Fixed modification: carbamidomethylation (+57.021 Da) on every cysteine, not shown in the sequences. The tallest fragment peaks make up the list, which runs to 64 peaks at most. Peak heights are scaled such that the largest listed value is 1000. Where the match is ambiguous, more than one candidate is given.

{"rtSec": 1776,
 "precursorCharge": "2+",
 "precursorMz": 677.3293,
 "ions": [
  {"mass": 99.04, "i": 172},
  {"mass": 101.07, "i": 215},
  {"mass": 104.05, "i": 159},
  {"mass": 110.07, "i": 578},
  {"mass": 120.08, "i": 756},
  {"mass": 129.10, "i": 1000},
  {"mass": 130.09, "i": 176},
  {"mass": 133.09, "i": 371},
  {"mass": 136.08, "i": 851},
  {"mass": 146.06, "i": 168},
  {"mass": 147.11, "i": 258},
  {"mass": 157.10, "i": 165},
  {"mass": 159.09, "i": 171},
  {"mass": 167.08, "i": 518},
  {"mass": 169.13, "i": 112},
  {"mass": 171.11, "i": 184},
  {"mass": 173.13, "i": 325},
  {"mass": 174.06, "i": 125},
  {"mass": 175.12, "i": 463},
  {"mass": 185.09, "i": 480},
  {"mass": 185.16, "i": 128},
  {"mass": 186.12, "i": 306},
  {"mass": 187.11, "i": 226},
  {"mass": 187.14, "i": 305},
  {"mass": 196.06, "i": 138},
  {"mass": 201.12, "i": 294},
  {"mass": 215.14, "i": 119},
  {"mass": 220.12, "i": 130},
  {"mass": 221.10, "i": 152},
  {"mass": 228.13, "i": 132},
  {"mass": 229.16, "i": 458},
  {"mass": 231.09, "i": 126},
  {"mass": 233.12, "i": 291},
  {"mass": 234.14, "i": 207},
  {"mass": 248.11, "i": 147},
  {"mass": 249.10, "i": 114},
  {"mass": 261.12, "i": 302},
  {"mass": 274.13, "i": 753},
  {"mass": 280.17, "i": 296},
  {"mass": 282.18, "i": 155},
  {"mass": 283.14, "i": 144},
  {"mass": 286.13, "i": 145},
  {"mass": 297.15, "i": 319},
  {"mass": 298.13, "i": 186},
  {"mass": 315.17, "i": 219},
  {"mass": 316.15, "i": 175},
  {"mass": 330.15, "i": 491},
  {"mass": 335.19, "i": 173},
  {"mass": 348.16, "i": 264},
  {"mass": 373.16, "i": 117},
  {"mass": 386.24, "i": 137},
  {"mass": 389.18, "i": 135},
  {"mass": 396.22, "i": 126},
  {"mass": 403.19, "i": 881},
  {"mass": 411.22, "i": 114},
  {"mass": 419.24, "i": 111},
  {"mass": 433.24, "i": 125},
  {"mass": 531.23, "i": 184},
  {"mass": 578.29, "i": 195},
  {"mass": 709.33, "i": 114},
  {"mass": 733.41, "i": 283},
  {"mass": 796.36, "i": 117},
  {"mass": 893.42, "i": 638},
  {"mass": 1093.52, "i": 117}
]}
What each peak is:
mz,ion
147.11,y1
234.14,y2
335.19,y3
578.29,y5
709.33,y6
796.36,y7
893.42,y8
1093.52,y10
261.12,b2
348.16,b3
129.10,y1-H2O
130.09,y1-NH3
330.15,b3-H2O
233.12,a2
104.05,imm(M)
136.08,imm(Y)
159.09,imm(W)
Proposed sequence: YPSLPSMGWTSK - confident
Formula: C62H92N14O18S
Calculated monoisotopic mass: 1352.6435 Da
Intensity explained: 32%
Backbone bonds with an ion: 9 of 11
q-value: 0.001
Source protein: Beta-crystallin A2 (Cryba2, Q9JJV1)
Termini: one end was not made by the enzyme
Residues the ladder does not order: Y1-P2, G8-W9

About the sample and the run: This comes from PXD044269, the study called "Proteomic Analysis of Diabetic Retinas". The sample comes from Mus musculus. The sample: strain: C57BL/6J; material: retina; extract: global proteome (no glycan enrichment). The digestion used trypsin. These are HCD spectra acquired on LTQ Orbitrap Velos.